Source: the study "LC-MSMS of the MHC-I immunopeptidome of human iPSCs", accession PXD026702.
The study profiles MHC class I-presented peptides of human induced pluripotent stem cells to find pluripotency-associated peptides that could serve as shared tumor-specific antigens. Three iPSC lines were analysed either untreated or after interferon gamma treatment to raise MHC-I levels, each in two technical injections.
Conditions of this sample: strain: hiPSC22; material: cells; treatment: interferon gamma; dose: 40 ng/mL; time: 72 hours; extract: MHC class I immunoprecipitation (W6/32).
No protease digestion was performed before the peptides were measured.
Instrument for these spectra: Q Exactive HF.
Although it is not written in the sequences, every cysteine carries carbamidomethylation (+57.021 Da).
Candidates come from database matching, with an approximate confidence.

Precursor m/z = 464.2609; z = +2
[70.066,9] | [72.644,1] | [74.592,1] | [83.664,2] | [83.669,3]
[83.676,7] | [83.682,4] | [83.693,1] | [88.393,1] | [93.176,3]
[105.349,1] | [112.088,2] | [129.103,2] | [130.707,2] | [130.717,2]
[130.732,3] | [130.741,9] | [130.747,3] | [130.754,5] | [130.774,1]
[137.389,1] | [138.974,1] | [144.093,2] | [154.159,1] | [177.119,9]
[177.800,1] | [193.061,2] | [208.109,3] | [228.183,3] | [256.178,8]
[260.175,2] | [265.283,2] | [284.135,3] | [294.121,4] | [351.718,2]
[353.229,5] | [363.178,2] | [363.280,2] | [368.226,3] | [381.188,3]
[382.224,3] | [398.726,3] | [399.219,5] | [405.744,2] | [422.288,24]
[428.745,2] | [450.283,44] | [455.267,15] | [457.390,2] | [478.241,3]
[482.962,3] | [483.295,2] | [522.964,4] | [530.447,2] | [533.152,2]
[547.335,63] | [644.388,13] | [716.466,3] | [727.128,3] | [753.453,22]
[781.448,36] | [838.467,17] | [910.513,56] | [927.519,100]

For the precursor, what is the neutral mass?
The neutral mass is 926.507 Da, from (m/z − 1.00728) × 2.

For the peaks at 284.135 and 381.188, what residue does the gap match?
Gap of 97.053 observed, consistent with residue mass 97.053 for proline (P).

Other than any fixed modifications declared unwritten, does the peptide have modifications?
No reportable modification.

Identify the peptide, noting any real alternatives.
{"RVPPPPHGA": "99%"}

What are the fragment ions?
y3 +HGA 284.135, y4 +P 381.188, y5 +P 478.241, b2 +RV 256.178, b3 +P 353.229, b4 +P 450.283, b5 +P 547.335, b6 +P 644.388, b7 +H 781.448, b8 +G 838.467, y4-H2O 363.178, b7-H2O++ 382.224, a2 228.183, a4 422.288, a7 753.453, prec 927.519, immonium P 70.066, immonium R-NH3 112.088

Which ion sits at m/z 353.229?
The peak at m/z 353.229 is b3: the first 3 residues (RVP), charge 1+.